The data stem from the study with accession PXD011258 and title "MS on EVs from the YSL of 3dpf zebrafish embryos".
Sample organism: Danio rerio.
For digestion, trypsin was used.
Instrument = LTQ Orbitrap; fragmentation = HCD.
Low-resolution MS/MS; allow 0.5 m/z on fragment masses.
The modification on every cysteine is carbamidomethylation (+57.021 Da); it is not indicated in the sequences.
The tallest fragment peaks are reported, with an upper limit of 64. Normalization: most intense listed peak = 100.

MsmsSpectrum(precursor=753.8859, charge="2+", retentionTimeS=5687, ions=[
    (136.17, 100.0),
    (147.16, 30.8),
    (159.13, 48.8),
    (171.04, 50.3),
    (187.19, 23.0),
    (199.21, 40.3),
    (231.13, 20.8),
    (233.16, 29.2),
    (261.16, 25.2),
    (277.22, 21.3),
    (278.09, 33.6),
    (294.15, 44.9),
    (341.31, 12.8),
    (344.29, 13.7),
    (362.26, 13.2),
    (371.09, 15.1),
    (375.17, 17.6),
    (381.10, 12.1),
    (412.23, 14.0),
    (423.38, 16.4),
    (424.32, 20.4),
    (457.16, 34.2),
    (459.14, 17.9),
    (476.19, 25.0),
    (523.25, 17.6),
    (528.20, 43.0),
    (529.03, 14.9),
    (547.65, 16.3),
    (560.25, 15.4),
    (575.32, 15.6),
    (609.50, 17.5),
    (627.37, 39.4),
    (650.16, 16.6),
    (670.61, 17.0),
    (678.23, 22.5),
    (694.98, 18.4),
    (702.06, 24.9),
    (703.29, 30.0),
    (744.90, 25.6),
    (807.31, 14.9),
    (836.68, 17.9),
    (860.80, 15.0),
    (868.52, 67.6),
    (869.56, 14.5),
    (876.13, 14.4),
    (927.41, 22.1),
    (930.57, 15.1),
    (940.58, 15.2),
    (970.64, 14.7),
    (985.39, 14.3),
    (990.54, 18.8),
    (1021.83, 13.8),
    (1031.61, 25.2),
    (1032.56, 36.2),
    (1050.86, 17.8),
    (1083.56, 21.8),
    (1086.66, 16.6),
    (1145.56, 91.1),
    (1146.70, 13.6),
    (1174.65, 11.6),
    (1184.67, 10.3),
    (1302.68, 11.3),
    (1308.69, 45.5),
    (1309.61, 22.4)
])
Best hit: TPYNYLQVAYFK
Probability correct: 99%
Theoretical neutral mass: 1505.7555 Da; Error: +1.2 ppm; Share of listed intensity explained: 53%; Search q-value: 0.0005; Protein match: procollagen-proline 3-dioxygenase (p3h1, A0A0R4I9E8); Protein's organism: Danio rerio
Peak labels: immonium Y at 136.17, y(1) at 147.16, a(2) at 171.04, b(2) at 199.21, y(2)-NH3 at 277.22, y(2) at 294.15, b(3) at 362.26, y(3) at 457.16, b(4)-NH3 at 459.14, b(4) at 476.19, y(4) at 528.20, y(4) M+1 at 529.03, y(5) at 627.37, y(11)++ at 703.29, precursor-H2O++ at 744.90, y(7) at 868.52, y(7) M+1 at 869.56, y(8) at 1031.61, b(9)-H2O at 1032.56, y(9) at 1145.56, y(9) M+1 at 1146.70, y(10) at 1308.69, y(10) M+1 at 1309.61